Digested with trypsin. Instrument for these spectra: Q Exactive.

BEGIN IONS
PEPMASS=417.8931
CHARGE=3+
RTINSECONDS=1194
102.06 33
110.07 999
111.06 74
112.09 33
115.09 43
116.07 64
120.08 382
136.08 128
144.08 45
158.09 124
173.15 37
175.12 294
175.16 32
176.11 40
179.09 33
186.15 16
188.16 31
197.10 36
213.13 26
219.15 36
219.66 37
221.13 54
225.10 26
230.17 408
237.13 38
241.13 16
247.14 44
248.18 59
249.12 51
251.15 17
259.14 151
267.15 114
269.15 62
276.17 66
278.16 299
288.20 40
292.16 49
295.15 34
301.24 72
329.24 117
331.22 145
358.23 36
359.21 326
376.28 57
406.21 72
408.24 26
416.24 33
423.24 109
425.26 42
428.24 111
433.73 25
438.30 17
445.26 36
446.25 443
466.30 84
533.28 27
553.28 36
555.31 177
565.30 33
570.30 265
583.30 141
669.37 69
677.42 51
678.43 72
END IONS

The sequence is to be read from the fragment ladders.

The neutral mass calculated from the precursor m/z 417.8931 and charge 3+ is 1250.657 Da.

The y-ion series, read from the C-terminus, with a start of 19.018 (water plus a proton):
y1 175.12: +156.10 = R
y2 276.17: +101.05 = T
y3 423.24: +147.07 = F
y4 570.30: +147.06 = F
y5 669.37: +99.07 = V
MH+ exceeds the last y ion by 582.29, corresponding to an unresolved gap

The b series is read from the N-terminus and starts from a proton (1.007):
b1 359.21: +358.20 = E with the terminal +229.16
b2 446.25: +87.04 = S
b3 583.30: +137.05 = H

Peptide matched to the spectrum: [+229.1629]-ESHVFFTR, computed mass 1250.661 Da.

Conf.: 99%
Peak labels: {"Imm-E": 102.06, "Imm-H": 110.07, "Imm-R-NH3": 112.09, "Imm-F": 120.08, "y1-NH3": 158.09, "y1": 175.12, "internal-SH-CO": 197.10, "internal-VF-CO": 219.15, "internal-FT-CO": 221.13, "internal-SH": 225.10, "whole tag": 230.17, "internal-HV": 237.13, "internal-VF": 247.14, "internal-FT": 249.12, "y2-NH3": 259.14, "internal-FF-CO": 267.15, "y2": 276.17, "b3²⁺": 292.16, "internal-FF": 295.15, "a1": 331.22, "b1": 359.21, "y3-NH3": 406.21, "y3": 423.24, "b2-H2O": 428.24, "b2": 446.25, "y4-NH3": 553.28, "a3": 555.31, "b3-H2O": 565.30, "y4": 570.30, "b3": 583.30, "y5": 669.37}